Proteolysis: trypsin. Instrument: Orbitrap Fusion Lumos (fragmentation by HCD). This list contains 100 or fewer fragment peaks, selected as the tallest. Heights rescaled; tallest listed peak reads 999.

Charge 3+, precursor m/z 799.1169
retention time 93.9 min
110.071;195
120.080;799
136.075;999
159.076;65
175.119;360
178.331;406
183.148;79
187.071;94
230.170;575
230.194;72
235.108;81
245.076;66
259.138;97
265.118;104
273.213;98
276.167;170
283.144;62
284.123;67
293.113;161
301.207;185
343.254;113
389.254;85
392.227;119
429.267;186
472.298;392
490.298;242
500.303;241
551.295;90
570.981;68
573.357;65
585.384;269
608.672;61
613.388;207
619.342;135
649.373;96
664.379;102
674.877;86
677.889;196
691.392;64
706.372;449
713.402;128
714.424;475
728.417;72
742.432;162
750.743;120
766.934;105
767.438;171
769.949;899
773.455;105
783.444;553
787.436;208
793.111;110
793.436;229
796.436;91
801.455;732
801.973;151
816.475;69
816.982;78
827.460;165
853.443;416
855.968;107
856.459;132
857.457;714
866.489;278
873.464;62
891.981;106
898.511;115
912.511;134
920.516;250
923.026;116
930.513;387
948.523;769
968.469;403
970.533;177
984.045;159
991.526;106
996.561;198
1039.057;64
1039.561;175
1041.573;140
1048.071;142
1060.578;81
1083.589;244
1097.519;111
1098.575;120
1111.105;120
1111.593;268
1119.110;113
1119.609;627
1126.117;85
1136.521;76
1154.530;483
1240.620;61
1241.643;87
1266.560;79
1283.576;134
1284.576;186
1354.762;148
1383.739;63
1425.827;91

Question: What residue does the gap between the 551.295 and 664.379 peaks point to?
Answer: The difference is 113.084, which corresponds to leucine or isoleucine (L/I), residue mass 113.084.

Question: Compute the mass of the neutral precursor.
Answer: 2394.329 Da, the result of (m/z minus 1.00728) times 3.

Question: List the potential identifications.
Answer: [TMT6plex]-AQALEDLAGFK[TMT6plex]ELFQTR (99%)

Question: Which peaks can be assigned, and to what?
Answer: 175.12: y1+, 276.17: y2+, 551.30: y4+, 664.38: y5+, 649.37: y8++, 1354.76: y9+, 677.89: y9++, 713.40: y10++, 769.95: y11++, 827.46: y12++, 891.98: y13++, 948.52: y14++, 984.05: y15++, 1048.07: y16++, 301.21: b1+, 429.27: b2+, 500.30: b3+, 613.39: b4+, 742.43: b5+, 857.46: b6+, 970.53: b7+, 1041.57: b8+, 801.97: b11++, 866.49: b12++, 923.03: b13++, 996.56: b14++, 1060.58: b15++, 1111.11: b16++, 259.14: y2-NH3+, 1039.06: y16-H2O++, 1039.56: y16-NH3++, 273.21: a1+, 793.11: precursor-H2O+++, 793.44: precursor-NH3+++, 691.39: int(GFK[TMT6plex]E), 120.08: imm(F), 230.17: tag ion

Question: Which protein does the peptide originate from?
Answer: Proliferation marker protein Ki-67 (MKI67, P46013), residues 1582 to 1598.

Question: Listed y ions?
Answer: y1, y2, y4, y5, y8, y9, y10, y11, y12, y13, y14, y15 and y16.